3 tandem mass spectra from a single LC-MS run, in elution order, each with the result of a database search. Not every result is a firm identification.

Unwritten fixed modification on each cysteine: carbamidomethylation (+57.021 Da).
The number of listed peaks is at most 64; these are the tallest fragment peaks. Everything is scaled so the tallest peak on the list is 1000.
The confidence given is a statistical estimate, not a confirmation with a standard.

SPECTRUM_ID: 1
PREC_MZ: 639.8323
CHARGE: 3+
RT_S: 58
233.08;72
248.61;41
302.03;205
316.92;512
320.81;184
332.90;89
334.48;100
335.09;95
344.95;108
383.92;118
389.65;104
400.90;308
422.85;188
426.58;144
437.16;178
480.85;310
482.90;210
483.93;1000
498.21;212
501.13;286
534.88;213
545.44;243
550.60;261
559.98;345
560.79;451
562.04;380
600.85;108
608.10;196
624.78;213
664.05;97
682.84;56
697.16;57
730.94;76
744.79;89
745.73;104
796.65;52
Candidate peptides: no peptide assigned

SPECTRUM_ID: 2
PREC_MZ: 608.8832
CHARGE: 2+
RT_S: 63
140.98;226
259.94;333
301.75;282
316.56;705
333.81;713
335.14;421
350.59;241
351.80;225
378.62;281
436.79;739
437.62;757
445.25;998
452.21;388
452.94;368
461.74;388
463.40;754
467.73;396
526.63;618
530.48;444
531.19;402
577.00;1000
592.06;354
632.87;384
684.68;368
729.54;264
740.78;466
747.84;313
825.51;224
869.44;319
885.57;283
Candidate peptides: unidentified

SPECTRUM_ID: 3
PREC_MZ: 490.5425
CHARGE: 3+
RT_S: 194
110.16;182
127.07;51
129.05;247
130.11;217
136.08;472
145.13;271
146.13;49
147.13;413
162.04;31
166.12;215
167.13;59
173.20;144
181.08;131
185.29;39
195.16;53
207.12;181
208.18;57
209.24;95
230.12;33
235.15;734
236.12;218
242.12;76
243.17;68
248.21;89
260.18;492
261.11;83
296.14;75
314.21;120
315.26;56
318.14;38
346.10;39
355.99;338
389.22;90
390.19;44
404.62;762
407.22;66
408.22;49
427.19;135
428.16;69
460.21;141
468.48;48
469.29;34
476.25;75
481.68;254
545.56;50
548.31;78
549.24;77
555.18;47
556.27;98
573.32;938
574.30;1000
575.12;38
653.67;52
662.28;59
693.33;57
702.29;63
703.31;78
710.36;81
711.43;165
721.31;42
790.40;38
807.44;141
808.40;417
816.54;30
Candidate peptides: {"YCGHCNTTTDIK": 0.55, "something else": 0.45}
Fragment assignments: 147.13 y1, 260.18 y2, 476.25 y4, 548.31 b9^2, 662.28 b11^2, 129.05 y1-18, 296.14 a2, 110.16 imm(H), 136.08 imm(Y)

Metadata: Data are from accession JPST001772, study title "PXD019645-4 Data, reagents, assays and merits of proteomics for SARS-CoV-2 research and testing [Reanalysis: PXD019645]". Spectral libraries for DIA and PRM assays of viral proteins were also generated. Digestion protease: trypsin. MS/MS acquired on Orbitrap Fusion Lumos. Fragment m/z values are accurate only to about 0.5.